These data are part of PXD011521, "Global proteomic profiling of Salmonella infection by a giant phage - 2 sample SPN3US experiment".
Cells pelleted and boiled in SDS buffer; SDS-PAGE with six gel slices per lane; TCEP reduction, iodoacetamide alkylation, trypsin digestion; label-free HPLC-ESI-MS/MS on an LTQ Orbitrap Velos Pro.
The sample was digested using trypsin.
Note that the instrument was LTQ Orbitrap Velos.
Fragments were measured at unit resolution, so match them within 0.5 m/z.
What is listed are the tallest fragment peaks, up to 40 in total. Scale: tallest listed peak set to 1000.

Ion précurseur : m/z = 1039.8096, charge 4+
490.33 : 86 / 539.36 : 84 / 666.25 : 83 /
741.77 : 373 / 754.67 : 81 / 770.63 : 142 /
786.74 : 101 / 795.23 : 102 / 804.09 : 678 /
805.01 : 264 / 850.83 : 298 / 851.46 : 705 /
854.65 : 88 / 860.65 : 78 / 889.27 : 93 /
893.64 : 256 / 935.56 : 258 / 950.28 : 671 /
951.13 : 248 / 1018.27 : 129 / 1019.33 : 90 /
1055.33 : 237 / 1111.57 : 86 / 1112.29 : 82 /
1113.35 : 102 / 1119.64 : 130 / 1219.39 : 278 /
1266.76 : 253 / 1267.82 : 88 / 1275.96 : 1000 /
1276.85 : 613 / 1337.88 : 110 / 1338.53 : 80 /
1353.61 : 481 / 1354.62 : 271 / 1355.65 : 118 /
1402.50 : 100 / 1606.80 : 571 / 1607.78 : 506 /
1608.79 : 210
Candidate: LPTEVEVPVIGGHSGVTILPLLSQIPGVSFTEQEAAELTK
Estimated confidence: highly likely
Not ruled out: none in contention
Modifications: none | Elemental formula: C188H307N45O60 | Monoisotopic mass: 4155.2355 Da | Error: -6.3 ppm | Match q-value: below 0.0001 | Order not fixed by the main ion series: L1-I10, G11-V16, T17-I18, P20-L21, S23-Q24, P26-V28, S29-F30, Q33-A36, E37-K40
Ions assigned:
y4	490.33
b10^2	539.36
b16^2	786.74
y15^2	804.09
y16^2	860.65
y8	889.27
b18^2	893.64
b19^2	950.28
y9	1018.27
y9 iso1	1019.33
b21^2	1055.33
b22^2	1111.57
y10	1119.64
b24^2	1219.39
y11 or b25-18^2	1266.76
b25^2	1275.96
y12	1353.61
y12 iso1	1354.62
b28^2	1402.50
y15	1606.80
y15 iso1	1607.78